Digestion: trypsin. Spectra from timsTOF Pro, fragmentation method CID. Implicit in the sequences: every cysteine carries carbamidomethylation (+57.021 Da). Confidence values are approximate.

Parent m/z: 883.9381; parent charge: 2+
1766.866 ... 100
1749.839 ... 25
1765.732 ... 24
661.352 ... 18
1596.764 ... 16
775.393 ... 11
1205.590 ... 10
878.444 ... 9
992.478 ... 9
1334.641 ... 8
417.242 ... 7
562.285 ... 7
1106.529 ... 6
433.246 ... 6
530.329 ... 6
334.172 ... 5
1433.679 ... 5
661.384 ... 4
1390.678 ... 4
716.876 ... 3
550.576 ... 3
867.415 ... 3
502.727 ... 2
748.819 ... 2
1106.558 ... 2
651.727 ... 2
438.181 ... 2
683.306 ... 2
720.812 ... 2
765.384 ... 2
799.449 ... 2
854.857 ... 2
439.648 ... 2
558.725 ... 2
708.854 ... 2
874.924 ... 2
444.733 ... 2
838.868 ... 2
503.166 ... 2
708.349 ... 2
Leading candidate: VAYVEVNNNSM[Oxidation]LNVGK [near certain]
PTMs: oxidation on M11
Theoretical neutral mass: 1765.8669 Da
Precursor mass error: -3.0 ppm
Intensity explained: 69%
Cleavages seen: 9 of 15
Observed mass: 1765.862 Da
Cleavage: one end was not made by the enzyme
Fragment annotation:
ion	m/z
b3	334.172
y4	417.242
b4	433.246
y5	530.329
b5	562.285
b6	661.352
y13-H2O++	708.349
y13-NH3++	708.854
b7	775.393
p-H2O++	874.924
y8	878.444
y9	992.478
y10	1106.529
y11	1205.590
y12	1334.641
y13	1433.679
y14	1596.764
p	1766.866